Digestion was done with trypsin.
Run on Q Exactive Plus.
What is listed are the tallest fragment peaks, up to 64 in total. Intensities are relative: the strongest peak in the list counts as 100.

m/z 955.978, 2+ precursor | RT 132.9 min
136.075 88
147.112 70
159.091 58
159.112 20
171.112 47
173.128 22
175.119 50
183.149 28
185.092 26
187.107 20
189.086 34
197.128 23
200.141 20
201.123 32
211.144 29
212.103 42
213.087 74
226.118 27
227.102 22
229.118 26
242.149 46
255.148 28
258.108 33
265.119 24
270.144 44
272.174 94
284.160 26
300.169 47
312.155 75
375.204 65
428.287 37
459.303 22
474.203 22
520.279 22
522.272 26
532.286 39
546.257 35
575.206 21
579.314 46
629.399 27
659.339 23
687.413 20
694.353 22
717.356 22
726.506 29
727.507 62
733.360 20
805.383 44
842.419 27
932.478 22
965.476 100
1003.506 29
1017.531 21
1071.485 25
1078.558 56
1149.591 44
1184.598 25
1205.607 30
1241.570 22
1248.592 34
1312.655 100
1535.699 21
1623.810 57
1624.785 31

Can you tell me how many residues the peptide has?
18 amino acid residues.

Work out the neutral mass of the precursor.
By the relation M = (m/z − 1.00728) × 2, M is 1909.941 Da.

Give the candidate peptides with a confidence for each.
1. TSVPDVYALGDVATFPMK (confident)

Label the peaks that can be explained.
y1 +K	147.112
y3 +PM	375.204
y4 +F	522.272
y6 +AT	694.353
y9 +GDV	965.476
y10 +L	1078.558
y11 +A	1149.591
y12 +Y	1312.655
y15 +PDV	1623.810
b2 +TS	189.086
b10	1003.506
b3-18	270.144
int(ALG)	242.149
int(SVP)	284.160
int(VPD)	312.155
int(PDVYA)	546.257
int(PDVYAL)	659.339
immonium Y	136.075

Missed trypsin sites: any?
No site was missed.

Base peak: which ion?
The ion at m/z 965.476 is y9, corresponding to the last 9 residues (GDVATFPMK), charge 1+.

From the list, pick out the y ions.
y1, y3, y4, y6, y9, y10, y11, y12 and y15.